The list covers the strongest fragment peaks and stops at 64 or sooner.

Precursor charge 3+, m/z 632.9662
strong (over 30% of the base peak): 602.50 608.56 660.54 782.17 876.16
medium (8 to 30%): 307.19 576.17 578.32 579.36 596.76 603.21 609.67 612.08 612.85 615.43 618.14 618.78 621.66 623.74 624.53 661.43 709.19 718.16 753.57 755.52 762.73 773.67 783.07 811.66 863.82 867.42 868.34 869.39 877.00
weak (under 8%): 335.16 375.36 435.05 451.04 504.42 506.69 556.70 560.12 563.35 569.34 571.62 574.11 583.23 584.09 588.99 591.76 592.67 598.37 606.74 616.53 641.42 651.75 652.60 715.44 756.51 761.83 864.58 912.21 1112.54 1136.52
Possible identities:
#1 [Carbamidomethyl]-NYKDHANELNHEVEK (prob. 85%)
PTMs: carbamidomethylation on the N-terminus | Molecular formula: C80H121N25O29 | Mass error: +0.3 ppm | Explained intensity: 38% | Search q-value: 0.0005 | Source protein: Uncharacterized protein SAV0968 (SAV0968, Q99VC2) | Residues the ladder does not order: A6-E8
Identified fragments: 375.36 = y3, 504.42 = y4, 641.42 = y5, 755.52 = y6, 868.34 = y7, 591.76 = y10++, 660.54 = y11++, 718.16 = y12++, 782.17 = y13++, 863.82 = y14++, 576.17 = y14+++, 335.16 = b2, 578.32 = b4, 715.44 = b5, 761.83 = b12++, 811.66 = b13++, 876.16 = b14++, 307.19 = a2, 756.51 = y6 13C, 869.39 = y7 13C

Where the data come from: The sample was obtained from Staphylococcus aureus subsp. aureus str. Newman. Recorded for this sample: strain: Newman; material: cells; medium: chemically defined medium without methionine; treatment: methionine addition after methionine deprivation; dose: 10 mM methionine; time: 60 min after methionine addition; method: Orbitrap Elite, label-free. The protein sample was treated with trypsin for digestion. The data were collected using CID fragmentation. Expect fragment mass errors of up to 0.5 m/z.